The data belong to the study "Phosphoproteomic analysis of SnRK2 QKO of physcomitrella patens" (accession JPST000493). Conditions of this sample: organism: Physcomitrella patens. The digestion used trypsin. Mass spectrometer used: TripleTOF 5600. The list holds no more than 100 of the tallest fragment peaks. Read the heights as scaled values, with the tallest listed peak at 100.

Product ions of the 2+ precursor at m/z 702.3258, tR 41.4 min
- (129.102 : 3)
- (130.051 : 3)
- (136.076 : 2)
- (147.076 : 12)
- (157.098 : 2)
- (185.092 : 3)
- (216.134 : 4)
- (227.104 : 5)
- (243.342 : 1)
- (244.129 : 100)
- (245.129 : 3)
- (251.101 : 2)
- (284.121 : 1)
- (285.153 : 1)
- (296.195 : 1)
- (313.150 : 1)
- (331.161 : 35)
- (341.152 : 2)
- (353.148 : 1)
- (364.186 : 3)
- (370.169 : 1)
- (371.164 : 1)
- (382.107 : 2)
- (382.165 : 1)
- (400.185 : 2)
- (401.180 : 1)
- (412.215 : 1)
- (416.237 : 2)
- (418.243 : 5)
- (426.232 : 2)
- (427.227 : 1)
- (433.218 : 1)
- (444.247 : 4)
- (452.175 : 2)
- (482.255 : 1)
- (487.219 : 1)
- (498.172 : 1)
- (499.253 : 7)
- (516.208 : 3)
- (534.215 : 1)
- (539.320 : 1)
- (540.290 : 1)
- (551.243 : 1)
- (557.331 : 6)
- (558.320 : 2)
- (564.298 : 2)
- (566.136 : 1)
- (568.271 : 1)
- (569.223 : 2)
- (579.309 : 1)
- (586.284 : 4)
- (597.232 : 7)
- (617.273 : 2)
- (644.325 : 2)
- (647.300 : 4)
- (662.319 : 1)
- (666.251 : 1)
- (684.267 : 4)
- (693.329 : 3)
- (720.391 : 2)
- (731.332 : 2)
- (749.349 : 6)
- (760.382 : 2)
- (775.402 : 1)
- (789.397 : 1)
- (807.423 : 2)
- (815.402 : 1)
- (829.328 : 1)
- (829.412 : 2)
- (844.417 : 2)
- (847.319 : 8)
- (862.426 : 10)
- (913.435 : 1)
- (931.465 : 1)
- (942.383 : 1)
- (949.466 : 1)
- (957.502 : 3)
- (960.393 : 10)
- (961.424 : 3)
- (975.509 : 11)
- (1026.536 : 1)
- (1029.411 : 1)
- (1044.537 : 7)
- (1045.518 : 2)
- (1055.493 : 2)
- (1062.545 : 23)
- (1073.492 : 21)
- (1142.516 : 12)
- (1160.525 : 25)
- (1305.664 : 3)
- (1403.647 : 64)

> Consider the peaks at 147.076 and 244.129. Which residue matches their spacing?
Peak-to-peak difference 97.053; matches proline (P), residue mass 97.053.

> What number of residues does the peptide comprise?
The peptide has 12 residues.

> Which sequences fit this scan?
{"SKS[Phospho]DVSYLLSPQ": "98%"}

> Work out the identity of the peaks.
m/z 130.051: y1-NH3
m/z 136.076: immonium Y
m/z 147.076: y1
m/z 157.098: internal SP-CO
m/z 185.092: internal SP
m/z 216.134: b2
m/z 227.104: y2-NH3
m/z 244.129: y2
m/z 251.101: internal SY
m/z 285.153: b3-H3PO4
m/z 313.150: y3-H2O
m/z 331.161: y3
m/z 364.186: internal SYL
m/z 400.185: b4-H3PO4
m/z 426.232: y4-H2O
m/z 427.227: y4-NH3
m/z 444.247: y4
m/z 499.253: b5-H3PO4
m/z 539.320: y5-H2O
m/z 557.331: y5
m/z 586.284: b6-H3PO4
m/z 597.232: b5
m/z 666.251: b6-H2O
m/z 684.267: b6
m/z 693.329: parent-H2O(2+)
m/z 720.391: y6
m/z 749.349: b7-H3PO4
m/z 807.423: y7
m/z 829.328: b7-H2O
m/z 847.319: b7
m/z 862.426: b8-H3PO4
m/z 942.383: b8-H2O
m/z 960.393: b8
m/z 975.509: b9-H3PO4
m/z 1055.493: b9-H2O
m/z 1062.545: b10-H3PO4
m/z 1073.492: b9
m/z 1142.516: b10-H2O
m/z 1160.525: b10
m/z 1403.647: parent

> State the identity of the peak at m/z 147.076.
For m/z 147.076, the assignment is y1: the last residue (Q), charge 1+.

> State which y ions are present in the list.
y1, y2, y3, y4, y5, y6 and y7.